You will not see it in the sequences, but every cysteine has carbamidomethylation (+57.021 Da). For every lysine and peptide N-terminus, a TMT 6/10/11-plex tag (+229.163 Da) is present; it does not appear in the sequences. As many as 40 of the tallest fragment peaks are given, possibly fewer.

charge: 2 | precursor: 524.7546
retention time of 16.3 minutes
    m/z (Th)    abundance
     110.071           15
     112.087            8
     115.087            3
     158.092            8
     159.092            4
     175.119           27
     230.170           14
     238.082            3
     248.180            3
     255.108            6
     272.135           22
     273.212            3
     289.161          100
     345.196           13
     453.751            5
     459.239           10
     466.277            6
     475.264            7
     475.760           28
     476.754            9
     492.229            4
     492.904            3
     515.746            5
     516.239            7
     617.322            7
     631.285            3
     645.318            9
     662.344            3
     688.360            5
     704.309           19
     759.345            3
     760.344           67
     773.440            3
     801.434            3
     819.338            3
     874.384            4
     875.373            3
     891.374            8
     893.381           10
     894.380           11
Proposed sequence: DGGWDNR
Match probability: 98%
Runners-up: none in contention
Elemental formula: C41[13C]4H66N13[15N]O15 | Theoretical neutral mass: 1047.4937 Da | Precursor mass error: +0.9 ppm | Intensity explained: 68% | Cleavages seen: 5 of 6 | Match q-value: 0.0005 | From protein: Complement factor H like 4 precursor (cfhl4, E2FHP8) | Taxon: Danio rerio
Explained peaks: 175.119 -> y1 | 289.161 -> y2 | 704.309 -> y6 | 345.196 -> b1 | 459.239 -> b3 | 645.318 -> b4 | 760.344 -> b5 | 874.384 -> b6 | 158.092 -> y1-NH3 | 272.135 -> y2-NH3 | 617.322 -> a4 | 515.746 -> precursor-H2O++ | 516.239 -> precursor-NH3++ | 112.087 -> imm R-NH3 | 159.092 -> imm W | 230.170 -> whole tag

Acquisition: Sample: Danio rerio. Cleaved with trypsin. Fragmentation by HCD; spectra measured on Q Exactive Plus.